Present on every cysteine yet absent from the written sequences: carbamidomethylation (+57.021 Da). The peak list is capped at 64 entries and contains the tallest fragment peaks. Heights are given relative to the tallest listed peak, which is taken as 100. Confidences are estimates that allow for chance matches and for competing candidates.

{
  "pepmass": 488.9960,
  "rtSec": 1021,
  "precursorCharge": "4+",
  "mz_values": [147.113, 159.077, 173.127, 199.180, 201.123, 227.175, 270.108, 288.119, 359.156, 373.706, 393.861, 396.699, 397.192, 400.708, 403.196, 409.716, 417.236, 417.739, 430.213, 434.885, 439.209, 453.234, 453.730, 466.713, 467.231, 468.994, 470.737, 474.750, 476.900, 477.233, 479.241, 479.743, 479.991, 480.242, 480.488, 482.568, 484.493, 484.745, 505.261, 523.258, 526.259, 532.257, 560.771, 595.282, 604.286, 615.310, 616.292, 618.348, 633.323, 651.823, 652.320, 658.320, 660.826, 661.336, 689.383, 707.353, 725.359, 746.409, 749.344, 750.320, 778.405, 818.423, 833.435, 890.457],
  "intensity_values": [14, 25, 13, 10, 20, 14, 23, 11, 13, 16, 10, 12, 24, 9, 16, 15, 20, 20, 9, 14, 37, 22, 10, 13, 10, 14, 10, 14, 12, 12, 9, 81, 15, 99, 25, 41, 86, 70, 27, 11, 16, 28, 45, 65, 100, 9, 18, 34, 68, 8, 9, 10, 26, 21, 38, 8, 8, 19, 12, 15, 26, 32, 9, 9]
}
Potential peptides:
1) RRSTDSSSVSGSLQQETK (90%)
Mods: none; Elemental formula: C76H133N27O33; Mass error: -0.5 ppm; Explained intensity: 60%; Cleavages seen: 8 of 17; Order not fixed by the main ion series: R1-S8, V9-S10, E16-T17
Ions assigned: 147.113 (y1) | 173.127 (SL-28 internal) | 201.123 (SL internal) | 359.156 (QET internal) | 373.706 (y6^2) | 403.196 (b12^3) | 439.209 (b8^2) | 479.743 (b9-18^2) | 480.242 (y9-18^2) | 484.493 (p-18^4) | 484.745 (p-17^4) | 505.261 (y4) | 523.258 (b10-18^2) | 526.259 (b15^3) | 532.257 (b10^2) | 560.771 (b11^2) | 595.282 (b12-18^2) | 604.286 (b12^2) | 615.310 (y5-18) | 616.292 (y5-17) | 633.323 (y5) | 651.823 (b13-18^2) | 652.320 (b13-17^2) | 660.826 (b13^2) | 746.409 (y6) | 833.435 (y7) | 890.457 (y8)

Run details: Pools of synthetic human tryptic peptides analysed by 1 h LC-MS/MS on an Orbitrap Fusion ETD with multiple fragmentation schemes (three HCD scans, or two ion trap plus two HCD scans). The sample: run type: standard. MS/MS fragmentation: HCD. The sample consists of synthetic peptides.